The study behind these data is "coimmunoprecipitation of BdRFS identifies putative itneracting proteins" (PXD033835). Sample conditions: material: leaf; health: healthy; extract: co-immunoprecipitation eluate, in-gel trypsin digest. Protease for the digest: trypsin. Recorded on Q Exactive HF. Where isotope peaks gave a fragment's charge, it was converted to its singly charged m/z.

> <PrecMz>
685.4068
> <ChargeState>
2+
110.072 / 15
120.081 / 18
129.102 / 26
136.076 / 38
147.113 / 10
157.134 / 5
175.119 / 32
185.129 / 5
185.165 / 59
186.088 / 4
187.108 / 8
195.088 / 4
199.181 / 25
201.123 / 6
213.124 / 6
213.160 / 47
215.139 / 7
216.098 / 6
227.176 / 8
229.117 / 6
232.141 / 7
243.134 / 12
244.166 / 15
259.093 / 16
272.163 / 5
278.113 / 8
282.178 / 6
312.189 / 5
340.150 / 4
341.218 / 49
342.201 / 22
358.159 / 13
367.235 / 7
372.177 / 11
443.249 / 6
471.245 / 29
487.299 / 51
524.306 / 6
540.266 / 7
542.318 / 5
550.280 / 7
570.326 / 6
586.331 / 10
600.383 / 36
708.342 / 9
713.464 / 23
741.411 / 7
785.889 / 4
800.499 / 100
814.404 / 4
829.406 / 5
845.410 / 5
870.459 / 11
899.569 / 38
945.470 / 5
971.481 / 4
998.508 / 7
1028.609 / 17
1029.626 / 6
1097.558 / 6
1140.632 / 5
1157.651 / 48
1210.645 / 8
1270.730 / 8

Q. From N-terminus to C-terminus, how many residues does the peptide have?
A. 12 amino acid residues.

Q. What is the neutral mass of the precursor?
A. It comes to 1368.799 Da, via (m/z − 1.00728) × 2.

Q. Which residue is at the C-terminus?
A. It is arginine (R).

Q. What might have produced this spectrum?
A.
  VLEEVSILPSKR, probability 99%

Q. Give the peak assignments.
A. 175.119 -> y1 | 185.165 -> a2 | 187.108 -> internal-VS | 199.181 -> internal-IL-CO | 201.123 -> internal-SI | 213.160 -> b2 | 215.139 -> internal-LE-CO | 227.176 -> internal-IL | 229.117 -> internal-EV | 243.134 -> internal-LE | 259.093 -> internal-EE | 340.150 -> internal-EEV-H2O | 342.201 -> b3 | 358.159 -> internal-EEV | 372.177 -> internal-LEE | 443.249 -> a4 | 471.245 -> b4 | 487.299 -> y4 | 570.326 -> y10-H2O++ | 600.383 -> y5 | 713.464 -> y6 | 800.499 -> y7 | 899.569 -> y8 | 1028.609 -> y9 | 1140.632 -> y10-NH3 | 1157.651 -> y10 | 1270.730 -> y11

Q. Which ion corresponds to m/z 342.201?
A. The ion observed at m/z 342.201 is b3. It represents the first 3 residues (VLE), charge 1+.

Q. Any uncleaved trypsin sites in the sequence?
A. missed=1; after K11.

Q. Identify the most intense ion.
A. m/z 800.499 corresponds to y7, i.e. the last 7 residues (SILPSKR), charge 1+.

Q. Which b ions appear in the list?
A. b2, b3 and b4.